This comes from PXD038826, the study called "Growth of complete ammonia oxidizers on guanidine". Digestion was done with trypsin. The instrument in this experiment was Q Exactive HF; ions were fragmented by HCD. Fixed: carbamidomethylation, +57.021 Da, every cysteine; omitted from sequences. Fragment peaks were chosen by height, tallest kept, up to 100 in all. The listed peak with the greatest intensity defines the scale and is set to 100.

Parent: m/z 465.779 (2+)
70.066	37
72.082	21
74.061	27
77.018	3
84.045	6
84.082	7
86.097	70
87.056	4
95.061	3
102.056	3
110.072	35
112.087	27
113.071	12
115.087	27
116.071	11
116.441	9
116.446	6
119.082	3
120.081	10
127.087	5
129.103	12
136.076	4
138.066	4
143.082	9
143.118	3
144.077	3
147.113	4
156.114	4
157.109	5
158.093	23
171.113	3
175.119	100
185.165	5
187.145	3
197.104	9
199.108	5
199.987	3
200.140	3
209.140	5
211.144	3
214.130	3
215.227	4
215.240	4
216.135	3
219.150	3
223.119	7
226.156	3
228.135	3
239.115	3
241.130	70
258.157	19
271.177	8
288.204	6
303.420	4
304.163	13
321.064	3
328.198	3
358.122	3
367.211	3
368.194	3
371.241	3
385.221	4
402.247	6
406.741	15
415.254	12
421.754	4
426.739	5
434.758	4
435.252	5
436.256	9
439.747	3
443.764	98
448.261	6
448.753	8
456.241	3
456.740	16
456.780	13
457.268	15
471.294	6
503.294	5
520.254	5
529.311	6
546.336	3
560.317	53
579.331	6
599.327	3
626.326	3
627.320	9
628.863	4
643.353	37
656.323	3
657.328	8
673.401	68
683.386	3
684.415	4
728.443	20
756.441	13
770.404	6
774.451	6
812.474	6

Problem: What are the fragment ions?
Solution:
| m/z | ion |
|---|---|
| 175.119 | y1 +R |
| 288.204 | y2 +L |
| 402.247 | y3 +N |
| 503.294 | y4 +T |
| 560.317 | y5 +G |
| 673.401 | y6 +I |
| 415.254 | y7++ +R |
| 258.157 | b2 +TR |
| 371.241 | b3 +I |
| 529.311 | b5 +GT |
| 643.353 | b6 +N |
| 756.441 | b7 +L |
| 157.109 | y1-H2O |
| 158.093 | y1-NH3 |
| 271.177 | y2-NH3 |
| 385.221 | y3-NH3 |
| 328.198 | y6-H2O++ |
| 812.474 | y7-NH3 |
| 406.741 | y7-NH3++ |
| 241.130 | b2-NH3 |
| 626.326 | b6-NH3 |
| 74.061 | a1 |
| 728.443 | a7 |
| 457.268 | p-NH3++ |
| 143.118 | internal-IG-CO |
| 171.113 | internal-IG |
| 200.140 | internal-NL-CO |
| 228.135 | internal-NL |
| 86.097 | immonium L/I |
| 87.056 | immonium N |
| 112.087 | immonium R-NH3 |

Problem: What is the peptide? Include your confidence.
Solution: TRIGTNLR
Confidence: confident

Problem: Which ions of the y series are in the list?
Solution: y1, y2, y3, y4, y5, y6 and y7.

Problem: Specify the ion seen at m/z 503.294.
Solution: You are looking at y4 at m/z 503.294, which corresponds to the last 4 residues (TNLR), charge 1+.

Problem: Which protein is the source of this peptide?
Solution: RsbT co-antagonist protein RsbRD N-terminal domain-containing protein (NITINOP_2676, A0A0S4KW83), residues 143 to 150.